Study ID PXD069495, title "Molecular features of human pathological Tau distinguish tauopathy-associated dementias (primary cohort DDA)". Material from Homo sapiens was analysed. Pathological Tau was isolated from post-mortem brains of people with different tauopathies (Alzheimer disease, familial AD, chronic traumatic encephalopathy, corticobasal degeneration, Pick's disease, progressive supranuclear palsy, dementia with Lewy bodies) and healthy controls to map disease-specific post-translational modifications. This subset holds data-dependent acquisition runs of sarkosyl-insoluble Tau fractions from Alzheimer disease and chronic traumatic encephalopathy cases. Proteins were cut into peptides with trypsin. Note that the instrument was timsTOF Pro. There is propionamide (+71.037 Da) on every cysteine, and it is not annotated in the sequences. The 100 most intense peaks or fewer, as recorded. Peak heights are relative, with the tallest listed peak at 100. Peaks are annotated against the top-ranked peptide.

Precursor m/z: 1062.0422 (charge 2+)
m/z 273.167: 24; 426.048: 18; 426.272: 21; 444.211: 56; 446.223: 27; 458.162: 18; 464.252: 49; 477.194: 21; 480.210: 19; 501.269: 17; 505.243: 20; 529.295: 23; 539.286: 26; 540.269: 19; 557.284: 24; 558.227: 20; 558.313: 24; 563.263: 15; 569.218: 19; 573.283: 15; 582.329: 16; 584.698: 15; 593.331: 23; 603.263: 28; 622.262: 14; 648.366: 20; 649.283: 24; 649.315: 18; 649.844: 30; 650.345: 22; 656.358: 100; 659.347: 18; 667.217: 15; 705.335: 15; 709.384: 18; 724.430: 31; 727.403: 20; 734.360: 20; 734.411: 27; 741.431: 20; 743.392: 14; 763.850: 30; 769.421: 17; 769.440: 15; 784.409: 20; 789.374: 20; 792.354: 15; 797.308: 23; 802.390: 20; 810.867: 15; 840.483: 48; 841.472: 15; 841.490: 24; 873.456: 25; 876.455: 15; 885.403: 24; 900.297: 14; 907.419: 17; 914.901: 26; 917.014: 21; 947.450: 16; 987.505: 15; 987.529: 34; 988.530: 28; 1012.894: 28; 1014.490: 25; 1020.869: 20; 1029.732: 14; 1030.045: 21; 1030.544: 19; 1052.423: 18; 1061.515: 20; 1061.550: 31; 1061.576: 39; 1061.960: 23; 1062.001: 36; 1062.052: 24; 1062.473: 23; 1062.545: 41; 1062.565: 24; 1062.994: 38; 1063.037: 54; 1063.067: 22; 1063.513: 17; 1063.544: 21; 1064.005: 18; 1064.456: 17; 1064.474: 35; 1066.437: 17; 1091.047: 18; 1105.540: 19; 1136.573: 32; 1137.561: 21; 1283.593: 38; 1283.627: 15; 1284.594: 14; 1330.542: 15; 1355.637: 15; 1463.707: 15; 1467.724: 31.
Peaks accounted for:
  464.252 y(4)
  876.455 y(8)
  1136.573 y(10) +PY
  1283.593 y(11) +M(+15.99)
  1467.724 y(13) +LA
  734.360 y(13)²⁺
  557.284 b(5)
  656.358 b(6) +V
  769.440 b(7) +L
  840.483 b(8) +A
  987.529 b(9) +M(+15.99)
  1463.707 b(13)
  539.286 b(5)-H2O
  540.269 b(5)-NH3
  529.295 a(5)
  1030.045 p-CH4SO²⁺
  444.211 int. DTQV
  841.490 b(8) 13C
  988.530 b(9) 13C
  1030.544 p-CH4SO²⁺ 13C
  1284.594 y(11) 13C
Rank 1: LDTQVVLAM(+15.99)PYDTPVPGYK
Conf.: 0.98
Other candidates: none close
PTMs: oxidation on M9
Monoisotopic mass: 2122.0656 Da
Error: +2.0 ppm
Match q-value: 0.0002
Protein match: Glycogen phosphorylase, brain form (PYGB, P11216)
Protein positions: 217-235